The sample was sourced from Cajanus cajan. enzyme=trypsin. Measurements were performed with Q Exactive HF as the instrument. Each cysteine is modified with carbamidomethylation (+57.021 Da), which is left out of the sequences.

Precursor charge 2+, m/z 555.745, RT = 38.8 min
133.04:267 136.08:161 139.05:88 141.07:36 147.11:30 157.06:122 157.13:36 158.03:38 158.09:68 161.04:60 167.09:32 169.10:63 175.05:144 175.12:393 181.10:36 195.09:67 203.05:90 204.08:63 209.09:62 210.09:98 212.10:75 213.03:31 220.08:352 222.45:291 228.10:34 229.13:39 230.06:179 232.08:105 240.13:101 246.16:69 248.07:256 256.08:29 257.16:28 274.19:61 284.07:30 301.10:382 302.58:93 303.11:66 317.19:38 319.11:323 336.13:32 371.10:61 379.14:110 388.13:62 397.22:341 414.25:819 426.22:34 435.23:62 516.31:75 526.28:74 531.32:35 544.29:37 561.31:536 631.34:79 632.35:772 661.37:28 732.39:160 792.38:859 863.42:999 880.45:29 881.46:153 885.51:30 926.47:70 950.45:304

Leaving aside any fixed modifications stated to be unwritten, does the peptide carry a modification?
Nope.

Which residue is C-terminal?
Arginine (R).

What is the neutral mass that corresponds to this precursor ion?
M = (m/z − 1.00728) × 2 = 1109.475 Da.

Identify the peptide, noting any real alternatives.
CSACAFPAAR [99%]

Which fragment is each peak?
- a1, 133.04
- y1-NH3, 158.09
- int(PA), 169.10
- y1, 175.12
- int(AC-CO), 204.08
- a2, 220.08
- y2-NH3, 229.13
- b2-H2O, 230.06
- int(AC), 232.08
- int(PAA), 240.13
- y2, 246.16
- b2, 248.07
- b3-H2O, 301.10
- int(ACA), 303.11
- y3, 317.19
- b3, 319.11
- int(CAF), 379.14
- y4-NH3, 397.22
- y4, 414.25
- y5-NH3, 544.29
- y5, 561.31
- y6, 632.35
- y7, 792.38
- y8, 863.42
- y9, 950.45

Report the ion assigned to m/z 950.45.
mz=950.45; ion=y9; description=the last 9 residues (SACAFPAAR), charge 1+

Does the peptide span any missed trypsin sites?
No missed sites.